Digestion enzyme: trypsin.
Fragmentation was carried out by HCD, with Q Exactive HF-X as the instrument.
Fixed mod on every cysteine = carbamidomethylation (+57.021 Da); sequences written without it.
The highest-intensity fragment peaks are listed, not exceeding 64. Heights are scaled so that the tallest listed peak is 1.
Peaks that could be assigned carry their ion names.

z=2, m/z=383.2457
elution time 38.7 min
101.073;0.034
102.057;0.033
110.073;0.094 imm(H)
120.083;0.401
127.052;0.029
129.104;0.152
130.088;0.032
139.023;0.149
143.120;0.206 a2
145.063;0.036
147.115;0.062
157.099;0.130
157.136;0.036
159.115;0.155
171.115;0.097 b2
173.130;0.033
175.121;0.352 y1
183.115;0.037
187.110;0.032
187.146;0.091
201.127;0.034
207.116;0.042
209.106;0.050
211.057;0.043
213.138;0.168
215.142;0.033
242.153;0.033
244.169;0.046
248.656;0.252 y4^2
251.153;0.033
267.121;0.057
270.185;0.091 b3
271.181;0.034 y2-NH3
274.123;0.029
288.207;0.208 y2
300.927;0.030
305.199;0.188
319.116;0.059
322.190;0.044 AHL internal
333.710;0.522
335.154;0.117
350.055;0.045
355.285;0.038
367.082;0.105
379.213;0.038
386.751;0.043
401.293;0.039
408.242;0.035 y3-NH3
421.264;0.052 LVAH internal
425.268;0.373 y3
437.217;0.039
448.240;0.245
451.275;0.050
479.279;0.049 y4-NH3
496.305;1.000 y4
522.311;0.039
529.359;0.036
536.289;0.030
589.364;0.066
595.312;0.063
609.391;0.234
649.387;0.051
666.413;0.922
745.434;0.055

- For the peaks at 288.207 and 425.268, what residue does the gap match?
  A gap of 137.061 fits histidine (H), residue mass 137.059.

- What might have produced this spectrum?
  1. GLVAHLR, probability 98%

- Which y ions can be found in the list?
  y1, y2, y3 and y4.

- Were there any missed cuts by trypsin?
  None.